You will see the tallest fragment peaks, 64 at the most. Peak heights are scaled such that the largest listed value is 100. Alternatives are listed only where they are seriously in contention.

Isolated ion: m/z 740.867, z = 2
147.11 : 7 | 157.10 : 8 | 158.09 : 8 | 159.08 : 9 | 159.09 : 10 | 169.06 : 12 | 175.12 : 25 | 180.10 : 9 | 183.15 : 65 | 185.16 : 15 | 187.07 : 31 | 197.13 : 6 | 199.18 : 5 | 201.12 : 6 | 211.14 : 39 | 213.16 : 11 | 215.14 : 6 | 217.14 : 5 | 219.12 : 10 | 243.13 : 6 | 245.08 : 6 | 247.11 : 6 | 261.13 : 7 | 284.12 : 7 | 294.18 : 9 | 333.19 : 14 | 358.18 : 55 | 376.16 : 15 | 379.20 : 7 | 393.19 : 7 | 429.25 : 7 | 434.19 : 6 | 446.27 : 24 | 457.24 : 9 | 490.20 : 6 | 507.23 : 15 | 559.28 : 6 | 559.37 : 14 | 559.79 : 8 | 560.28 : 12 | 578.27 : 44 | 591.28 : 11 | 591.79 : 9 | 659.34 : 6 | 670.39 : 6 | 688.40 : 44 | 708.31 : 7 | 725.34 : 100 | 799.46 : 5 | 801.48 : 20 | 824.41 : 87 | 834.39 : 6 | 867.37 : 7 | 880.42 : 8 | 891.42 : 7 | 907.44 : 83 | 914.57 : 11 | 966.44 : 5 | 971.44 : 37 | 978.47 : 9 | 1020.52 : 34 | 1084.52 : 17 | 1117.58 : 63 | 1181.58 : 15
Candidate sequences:
1) EGLPLM(+15.99)VFANW(+31.99)R | 90%
Modified residues: oxidation on M6 and dioxidation on W11; Chemical formula: C67H101N17O19S; Calculated mass: 1479.7180 Da; Explained intensity: 59%; Source protein: Acetyl-CoA carboxylase 1 (ACACA, Q13085); Species: Homo sapiens
Annotated peaks: 158.09 y1-NH3; 159.08 a2; 159.09 imm. W; 169.06 b2-H2O; 175.12 y1; 187.07 b2; 358.18 int PLM(+15.99); 376.16 y2-NH3; 379.20 b4-H2O; 393.19 y2; 457.24 int PLM(+15.99)V; 490.20 y3-NH3; 507.23 y3; 578.27 y4; 708.31 y5-NH3; 725.34 y5; 824.41 y6; 907.44 y7-CH4SO; 971.44 y7; 1020.52 y8-CH4SO; 1084.52 y8; 1117.58 y9-CH4SO; 1181.58 y9

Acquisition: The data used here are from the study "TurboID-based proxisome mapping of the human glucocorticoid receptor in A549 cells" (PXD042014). In terms of species, the sample is from Homo sapiens. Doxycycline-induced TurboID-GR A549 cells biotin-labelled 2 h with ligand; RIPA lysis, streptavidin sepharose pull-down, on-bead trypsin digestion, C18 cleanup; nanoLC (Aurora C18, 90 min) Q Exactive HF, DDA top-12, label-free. Enzymatic digestion was performed using trypsin. The peptide ions were fragmented by HCD; the mass spectrometer was Q Exactive HF.